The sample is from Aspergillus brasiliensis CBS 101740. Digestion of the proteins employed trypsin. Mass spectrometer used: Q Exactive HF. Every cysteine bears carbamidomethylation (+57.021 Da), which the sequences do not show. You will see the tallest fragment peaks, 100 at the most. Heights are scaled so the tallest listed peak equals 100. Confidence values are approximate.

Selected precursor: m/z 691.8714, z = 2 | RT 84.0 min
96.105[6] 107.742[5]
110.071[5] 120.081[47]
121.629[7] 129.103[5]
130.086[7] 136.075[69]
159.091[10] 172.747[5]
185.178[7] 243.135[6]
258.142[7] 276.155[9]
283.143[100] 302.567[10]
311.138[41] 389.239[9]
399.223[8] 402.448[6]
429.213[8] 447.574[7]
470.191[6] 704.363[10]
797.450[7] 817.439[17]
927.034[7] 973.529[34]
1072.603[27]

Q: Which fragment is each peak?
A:
m/z 276.155: y(2) +EK
m/z 389.239: y(3) +L
m/z 704.363: y(5) +EW
m/z 817.439: y(6) +L
m/z 973.529: y(8) +GV
m/z 1072.603: y(9) +V
m/z 311.138: b(2) +YF
m/z 129.103: y(1)-H2O
m/z 130.086: y(1)-NH3
m/z 258.142: y(2)-H2O
m/z 283.143: a(2)
m/z 243.135: int. LE
m/z 399.223: int. GVLE
m/z 429.213: int. LEW
m/z 120.081: imm. F
m/z 136.075: imm. Y
m/z 159.091: imm. W

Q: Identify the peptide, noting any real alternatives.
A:
1. YFVGVLEWLEK (prob. 99%)

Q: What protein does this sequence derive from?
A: Rieske domain-containing protein (ASPBRDRAFT_43625, A0A1L9UKJ0), residues 204 to 214.

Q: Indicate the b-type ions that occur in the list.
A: b2.